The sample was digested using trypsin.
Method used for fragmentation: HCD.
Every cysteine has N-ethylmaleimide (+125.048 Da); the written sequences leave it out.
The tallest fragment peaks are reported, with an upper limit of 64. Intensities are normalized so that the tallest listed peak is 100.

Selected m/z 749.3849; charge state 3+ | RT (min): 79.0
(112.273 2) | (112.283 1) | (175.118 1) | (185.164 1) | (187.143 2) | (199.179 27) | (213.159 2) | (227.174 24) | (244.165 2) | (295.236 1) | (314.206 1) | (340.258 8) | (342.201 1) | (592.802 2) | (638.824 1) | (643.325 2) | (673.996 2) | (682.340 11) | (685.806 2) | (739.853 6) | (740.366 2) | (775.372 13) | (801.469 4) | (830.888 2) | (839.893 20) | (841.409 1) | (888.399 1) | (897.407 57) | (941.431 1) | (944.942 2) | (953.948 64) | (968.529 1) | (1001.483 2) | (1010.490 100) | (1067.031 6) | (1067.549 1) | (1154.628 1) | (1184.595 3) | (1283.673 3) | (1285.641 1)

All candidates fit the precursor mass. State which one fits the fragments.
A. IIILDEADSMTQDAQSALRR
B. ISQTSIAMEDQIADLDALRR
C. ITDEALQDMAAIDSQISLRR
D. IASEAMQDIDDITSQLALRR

A (IIILDEADSMTQDAQSALRR). Matched b and y ions per candidate: 13 for A, 2 for B, 3 for C and 2 for D.

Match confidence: secure
What each peak is: 175.118 y1+, 801.469 y7+, 638.824 y11++, 682.340 y12++, 739.853 y13++, 775.372 y14++, 839.893 y15++, 897.407 y16++, 953.948 y17++, 1010.490 y18++, 673.996 y18+++, 1067.031 y19++, 227.174 b2+, 340.258 b3+, 830.888 y15-H2O++, 888.399 y16-H2O++, 944.942 y17-H2O++, 1001.483 y18-H2O++, 1184.595 b11-H2O+, 199.179 a2+, 342.201 int. ILD